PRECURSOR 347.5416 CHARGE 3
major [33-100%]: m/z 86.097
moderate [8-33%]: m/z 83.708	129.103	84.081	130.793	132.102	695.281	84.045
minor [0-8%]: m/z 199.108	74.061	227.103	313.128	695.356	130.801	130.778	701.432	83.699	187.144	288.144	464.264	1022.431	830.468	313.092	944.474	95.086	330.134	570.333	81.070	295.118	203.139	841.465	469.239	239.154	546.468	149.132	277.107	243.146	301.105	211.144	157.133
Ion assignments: 132.102 y1; 203.139 y2; 701.432 y6; 830.468 y7; 464.264 y8++; 211.144 b2; 199.108 internal PE-CO; 227.103 internal PE; 243.146 internal NK; 469.239 internal PENK; 84.045 E-H2O immonium; 84.081 K-NH3 immonium; 86.097 L/I immonium
Possible peptides: {"LPENKKQAL": "very strong"}
Molecular formula: C46H81N13O14
Precursor error: +0.4 ppm
Cleavages seen: 5 of 8
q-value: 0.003
Protein match: Stress-induced-phosphoprotein 1 (STIP1, P31948)
Order not fixed by the main ion series: N4-Q7

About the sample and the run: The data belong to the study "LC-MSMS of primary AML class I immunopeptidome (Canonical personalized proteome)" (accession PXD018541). This one is from Homo sapiens. About 98 million thawed leukemic blasts were snap-frozen. MHC class I peptides were immunopurified and analysed by label-free LC-MS/MS on a Q Exactive HF, mostly in two technical replicates per sample. The sample: material: leukemic blasts; clinical group: acute myeloid leukemia; extract: MHC class I peptides. No enzymatic digestion preceded the measurement of these peptides. Measured on Q Exactive HF.